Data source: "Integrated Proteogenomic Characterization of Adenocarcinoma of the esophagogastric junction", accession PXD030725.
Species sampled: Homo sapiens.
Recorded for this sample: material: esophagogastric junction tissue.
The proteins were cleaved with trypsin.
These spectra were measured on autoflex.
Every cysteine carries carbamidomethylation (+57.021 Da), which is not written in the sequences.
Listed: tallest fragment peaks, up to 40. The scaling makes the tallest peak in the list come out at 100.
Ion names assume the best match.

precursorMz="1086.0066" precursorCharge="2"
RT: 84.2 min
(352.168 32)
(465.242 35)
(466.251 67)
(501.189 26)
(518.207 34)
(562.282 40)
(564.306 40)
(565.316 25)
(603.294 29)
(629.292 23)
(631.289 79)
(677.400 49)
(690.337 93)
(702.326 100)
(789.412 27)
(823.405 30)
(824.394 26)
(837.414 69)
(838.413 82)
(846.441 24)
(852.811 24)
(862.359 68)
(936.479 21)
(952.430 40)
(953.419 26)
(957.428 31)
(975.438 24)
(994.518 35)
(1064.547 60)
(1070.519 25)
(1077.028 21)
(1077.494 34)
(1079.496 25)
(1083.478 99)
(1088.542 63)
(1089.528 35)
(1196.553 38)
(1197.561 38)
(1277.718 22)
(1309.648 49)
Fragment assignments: {"b7": 702.326, "y10": 1083.478, "y7": 690.337, "b6": 631.289, "y8": 837.414, "b8": 862.359, "b10": 1088.542, "y12": 1309.648, "y9": 952.430, "y5": 562.282, "y11 13C": 1197.561, "y11": 1196.553, "parent-NH3++": 1077.494, "b5": 518.207, "b9-H2O": 957.428, "a6": 603.294, "b10-H2O": 1070.519, "b9": 975.438}
Candidates, best first: {"TASEELACLLMDFGADTQAK": "99%"}
Molecular formula: C91H147N23O34S2; Error: +3.0 ppm; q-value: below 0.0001; From protein: Ankyrin repeat and SOCS box protein 9 (ASB9, Q96DX5); Order taken from the database: T1-E5, G14-A15, D16-K20